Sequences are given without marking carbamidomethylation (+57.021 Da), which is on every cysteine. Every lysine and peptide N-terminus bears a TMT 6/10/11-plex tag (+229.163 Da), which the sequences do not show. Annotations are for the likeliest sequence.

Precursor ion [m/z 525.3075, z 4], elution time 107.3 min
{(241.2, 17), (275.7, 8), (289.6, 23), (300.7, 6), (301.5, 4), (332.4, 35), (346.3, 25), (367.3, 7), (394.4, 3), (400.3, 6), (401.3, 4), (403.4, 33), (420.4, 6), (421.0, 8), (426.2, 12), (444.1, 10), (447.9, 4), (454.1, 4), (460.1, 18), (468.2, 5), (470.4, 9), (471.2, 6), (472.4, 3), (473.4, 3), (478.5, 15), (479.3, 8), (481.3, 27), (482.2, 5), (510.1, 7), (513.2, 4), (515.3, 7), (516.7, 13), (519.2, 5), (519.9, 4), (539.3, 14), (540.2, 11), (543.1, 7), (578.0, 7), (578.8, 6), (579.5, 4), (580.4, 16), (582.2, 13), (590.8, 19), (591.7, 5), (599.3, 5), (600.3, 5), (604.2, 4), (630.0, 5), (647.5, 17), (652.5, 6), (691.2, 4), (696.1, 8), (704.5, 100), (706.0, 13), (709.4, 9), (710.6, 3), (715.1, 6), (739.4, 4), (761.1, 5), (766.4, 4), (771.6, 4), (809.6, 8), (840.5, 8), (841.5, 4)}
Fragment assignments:
426.2 → y3
539.3 → y4
652.5 → y5
739.4 → y6
840.5 → y7
421.0 → y7 2+
470.4 → y8 2+
590.8 → y10 2+
647.5 → y11 2+
704.5 → y12 2+
761.1 → y13 2+
809.6 → y14 2+
367.3 → b1
481.3 → b2
241.2 → b2 2+
289.6 → b3 2+
346.3 → b4 2+
403.4 → b5 2+
460.1 → b6 2+
580.4 → b8 2+
630.0 → b9 2+
482.2 → b2 isotope
841.5 → y7 isotope
Likeliest peptide: HNPLNIQIVTSILHNR
Probability correct: 99%
PTMs: only the fixed ones
Elemental formula: C90[13C]4H157N28[15N]O25
Calculated mass: 2097.2010 Da
Mass error: -0.0 ppm
Residues the ladder does not order: Q7-I8, H14-R16

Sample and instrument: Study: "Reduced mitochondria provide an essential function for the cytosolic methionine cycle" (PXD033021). Origin (species): Paratrimastix pyriformis. Sample details: material: cells; tmt channels: differential centrifugation subcellular fractions (LOPIT). Cleavage enzyme: trypsin. The measurements used Orbitrap Fusion as the mass spectrometer and CID for fragmentation. MS2 resolution: low (0.5 m/z tolerance).